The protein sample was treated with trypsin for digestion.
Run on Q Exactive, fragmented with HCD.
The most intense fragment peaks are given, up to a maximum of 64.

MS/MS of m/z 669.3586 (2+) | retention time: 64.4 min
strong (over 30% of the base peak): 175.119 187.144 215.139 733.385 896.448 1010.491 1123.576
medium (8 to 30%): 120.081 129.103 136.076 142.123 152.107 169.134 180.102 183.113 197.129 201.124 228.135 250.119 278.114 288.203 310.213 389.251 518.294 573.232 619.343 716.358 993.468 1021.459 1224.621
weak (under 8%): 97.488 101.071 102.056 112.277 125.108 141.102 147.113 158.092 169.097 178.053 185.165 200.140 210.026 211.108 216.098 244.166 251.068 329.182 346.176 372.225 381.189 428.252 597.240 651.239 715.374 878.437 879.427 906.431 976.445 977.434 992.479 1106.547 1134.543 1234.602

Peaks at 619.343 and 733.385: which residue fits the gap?
The difference is 114.042, which corresponds to asparagine (N), residue mass 114.043.

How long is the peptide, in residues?
It contains 11 residues.

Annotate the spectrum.
102.056 is imm. E | 136.076 is imm. Y | 158.092 is y1-NH3 | 175.119 is y1 | 187.144 is a2 | 197.129 is b2-H2O | 200.140 is internal-IN-CO | 215.139 is b2 | 216.098 is internal-NT | 228.135 is internal-IN | 250.119 is internal-NY-CO | 278.114 is internal-NY | 288.203 is y2 | 310.213 is b3-H2O | 329.182 is internal-TIN | 372.225 is y3-NH3 | 389.251 is y3 | 518.294 is y4 | 619.343 is y5 | 715.374 is y6-H2O | 716.358 is y6-NH3 | 733.385 is y6 | 878.437 is y7-H2O | 879.427 is y7-NH3 | 896.448 is y7 | 992.479 is y8-H2O | 993.468 is y8-NH3 | 1010.491 is y8 | 1106.547 is y9-NH3 | 1123.576 is y9 | 1224.621 is y10

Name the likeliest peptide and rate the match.
1. LTINYNTETIR (firm, 99%)

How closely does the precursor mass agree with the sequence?
From the calculated m/z, 669.3566, an error of +3.0 ppm follows.

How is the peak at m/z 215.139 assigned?
m/z 215.139 corresponds to b2, i.e. the first 2 residues (LT), charge 1+.

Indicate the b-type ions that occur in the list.
b2.

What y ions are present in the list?
y1, y2, y3, y4, y5, y6, y7, y8, y9 and y10.